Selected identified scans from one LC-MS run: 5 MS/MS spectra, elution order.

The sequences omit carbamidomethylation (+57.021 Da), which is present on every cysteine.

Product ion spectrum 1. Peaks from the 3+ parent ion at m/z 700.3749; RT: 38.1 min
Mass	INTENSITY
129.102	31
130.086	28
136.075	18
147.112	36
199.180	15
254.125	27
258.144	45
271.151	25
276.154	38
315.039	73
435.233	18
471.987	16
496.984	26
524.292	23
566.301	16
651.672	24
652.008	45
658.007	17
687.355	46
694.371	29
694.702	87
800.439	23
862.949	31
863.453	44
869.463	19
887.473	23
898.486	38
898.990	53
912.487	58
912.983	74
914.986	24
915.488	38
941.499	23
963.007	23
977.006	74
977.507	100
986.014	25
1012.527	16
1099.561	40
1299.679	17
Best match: NRPGVYISLSAHRSWVEK
Assignment confidence: near certain
Other possibilities: none found
Mass error: -2.1 ppm
Explained intensity: 74%
Species: Homo sapiens
Annotation: y1-H2O (129.102), y1-NH3 (130.086), imm Y (136.075), y1 (147.112), b2-NH3 (254.125), y2-H2O (258.144), b2 (271.151), y2 (276.154), b8-H2O^2 (435.233), b5 (524.292), b6 (687.355), parent-H2O^3 (694.371), parent-NH3^3 (694.702), b7 (800.439), b15^2 (862.949), b15^2 M+1 (863.453), b8-H2O (869.463), b8 (887.473), b16^2 (912.487), b16^2 M+1 (912.983), y16^2 (914.986), y16^2 M+1 (915.488), y7 (941.499), b17^2 (977.006), b17^2 M+1 (977.507), y8 (1012.527), y9 (1099.561), y11 (1299.679)

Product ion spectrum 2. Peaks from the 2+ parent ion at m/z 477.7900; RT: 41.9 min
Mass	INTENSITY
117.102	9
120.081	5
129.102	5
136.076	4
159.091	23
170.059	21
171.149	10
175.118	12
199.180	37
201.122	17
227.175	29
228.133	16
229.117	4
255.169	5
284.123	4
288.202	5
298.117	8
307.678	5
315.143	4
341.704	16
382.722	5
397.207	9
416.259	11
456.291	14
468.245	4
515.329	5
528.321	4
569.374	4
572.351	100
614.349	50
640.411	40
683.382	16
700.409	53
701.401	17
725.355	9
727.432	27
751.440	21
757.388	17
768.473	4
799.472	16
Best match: [Acetyl]-IVQGVQLR
Assignment confidence: near certain
Other possibilities: none found
Mass error: -0.4 ppm
Explained intensity: 38%
Species: Homo sapiens
Annotation: y1 (175.118), a2 (227.175), b2 (255.169), y2 (288.202), y3 (416.259), y4 (515.329), y5 (572.351), y6-NH3 (683.382), y6 (700.409), y7 (799.472)

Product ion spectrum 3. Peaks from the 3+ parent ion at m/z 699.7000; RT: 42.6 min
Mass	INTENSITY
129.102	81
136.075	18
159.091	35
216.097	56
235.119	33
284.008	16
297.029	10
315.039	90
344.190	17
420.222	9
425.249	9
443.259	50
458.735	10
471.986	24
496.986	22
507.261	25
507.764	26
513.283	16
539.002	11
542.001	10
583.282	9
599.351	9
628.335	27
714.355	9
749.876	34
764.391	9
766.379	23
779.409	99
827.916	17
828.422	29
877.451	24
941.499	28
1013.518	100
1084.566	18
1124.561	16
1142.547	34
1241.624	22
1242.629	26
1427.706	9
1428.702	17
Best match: SQKVGVAWVEPHPVYSWK
Assignment confidence: near certain
Other possibilities: none found
Mass error: -2.9 ppm
Explained intensity: 74%
Species: Homo sapiens
Annotation: y1-H2O (129.102), imm Y (136.075), imm W (159.091), b2 (216.097), int PH (235.119), b3 (344.190), y3 (420.222), b4-H2O (425.249), b4 (443.259), y7^2 (458.735), y8^2 (507.261), y8^2 M+1 (507.764), y4 (583.282), b6 (599.351), y11^2 (714.355), y12^2 (749.876), y6 (779.409), y14^2 (827.916), y14^2 M+1 (828.422), y15^2 (877.451), y16^2 (941.499), y8 (1013.518), b10 (1084.566), y9 (1142.547), y10 (1241.624), y10 M+1 (1242.629), y11 (1427.706)

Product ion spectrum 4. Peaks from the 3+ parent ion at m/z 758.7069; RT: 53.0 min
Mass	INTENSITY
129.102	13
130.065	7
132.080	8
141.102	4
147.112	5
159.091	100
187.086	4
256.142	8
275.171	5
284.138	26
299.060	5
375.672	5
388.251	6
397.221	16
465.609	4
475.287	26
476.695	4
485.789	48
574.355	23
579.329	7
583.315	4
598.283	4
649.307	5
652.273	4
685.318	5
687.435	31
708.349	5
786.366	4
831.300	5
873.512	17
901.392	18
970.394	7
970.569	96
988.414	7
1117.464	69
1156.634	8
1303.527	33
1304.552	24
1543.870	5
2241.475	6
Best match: [Acetyl]-VVGGEDSTDSEWPWIVSIQK
Assignment confidence: very likely
Other possibilities: none found
Mass error: +6.0 ppm
Explained intensity: 63%
Species: Homo sapiens
Annotation: y1-H2O (129.102), y1 (147.112), imm W (159.091), int WP-CO (256.142), y2 (275.171), int WP (284.138), y3 (388.251), int PWI (397.221), y4 (475.287), y8^2 (485.789), y5 (574.355), y6 (687.435), y7 (873.512), y8 (970.569), y9 (1156.634)

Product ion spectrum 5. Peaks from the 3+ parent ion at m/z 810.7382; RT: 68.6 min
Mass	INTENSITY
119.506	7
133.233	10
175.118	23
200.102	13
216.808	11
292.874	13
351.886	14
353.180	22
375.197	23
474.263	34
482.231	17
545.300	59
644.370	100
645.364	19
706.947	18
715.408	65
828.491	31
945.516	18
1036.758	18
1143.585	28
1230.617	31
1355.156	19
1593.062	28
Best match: ELQEMVQAQAASGEELAVAVAER at M+1
Assignment confidence: very likely
Other possibilities: none found
Explained intensity: 69%
Species: Homo sapiens
Annotation: y1 (175.118), int QA (200.102), b3-H2O (353.180), y3 (375.197), y4 (474.263), y5 (545.300), y6 (644.370), y7 (715.408), y8 (828.491), y11 (1143.585), y12 (1230.617)

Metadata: organism=Homo sapiens. Digestion of the proteins employed trypsin. The method of fragmentation was HCD.